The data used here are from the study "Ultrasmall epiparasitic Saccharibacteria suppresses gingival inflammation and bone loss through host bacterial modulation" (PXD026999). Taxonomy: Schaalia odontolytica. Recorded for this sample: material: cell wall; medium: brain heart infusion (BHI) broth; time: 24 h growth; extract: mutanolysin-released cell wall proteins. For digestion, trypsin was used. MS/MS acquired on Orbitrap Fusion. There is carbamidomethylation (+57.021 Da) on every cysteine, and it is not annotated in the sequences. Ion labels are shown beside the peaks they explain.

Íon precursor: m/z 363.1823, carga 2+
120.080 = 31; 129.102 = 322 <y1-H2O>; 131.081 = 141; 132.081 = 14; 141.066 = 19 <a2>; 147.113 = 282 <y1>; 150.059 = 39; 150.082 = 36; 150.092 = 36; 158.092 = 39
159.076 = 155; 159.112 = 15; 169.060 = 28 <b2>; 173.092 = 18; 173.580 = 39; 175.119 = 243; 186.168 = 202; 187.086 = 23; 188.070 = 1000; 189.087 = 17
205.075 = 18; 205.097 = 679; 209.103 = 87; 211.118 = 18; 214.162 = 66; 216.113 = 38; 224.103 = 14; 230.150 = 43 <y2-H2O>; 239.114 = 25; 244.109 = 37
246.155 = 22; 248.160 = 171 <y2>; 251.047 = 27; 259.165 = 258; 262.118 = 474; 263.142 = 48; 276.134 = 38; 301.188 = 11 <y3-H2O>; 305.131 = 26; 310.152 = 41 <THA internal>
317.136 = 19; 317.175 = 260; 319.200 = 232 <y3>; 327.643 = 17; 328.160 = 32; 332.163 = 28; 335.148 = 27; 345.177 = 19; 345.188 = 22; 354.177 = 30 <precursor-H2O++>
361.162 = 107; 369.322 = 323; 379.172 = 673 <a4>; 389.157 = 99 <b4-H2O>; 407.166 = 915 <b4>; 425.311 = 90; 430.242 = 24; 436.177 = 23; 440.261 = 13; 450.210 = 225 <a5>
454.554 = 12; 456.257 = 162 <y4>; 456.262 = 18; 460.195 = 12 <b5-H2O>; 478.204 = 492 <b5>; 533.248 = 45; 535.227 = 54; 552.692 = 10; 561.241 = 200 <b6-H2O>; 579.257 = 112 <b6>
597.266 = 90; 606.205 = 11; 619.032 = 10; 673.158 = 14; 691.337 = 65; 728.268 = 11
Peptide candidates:
  (-17.03)-QGTHATK (98%)
PTMs: cyclisation to pyroglutamate on the N-terminus; Mass error: -0.5 ppm; Share of listed intensity explained: 44%; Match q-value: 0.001; From protein: Large ribosomal subunit protein uL4 (rplD, A0A6N2SER3); Neutral mass: 724.350 Da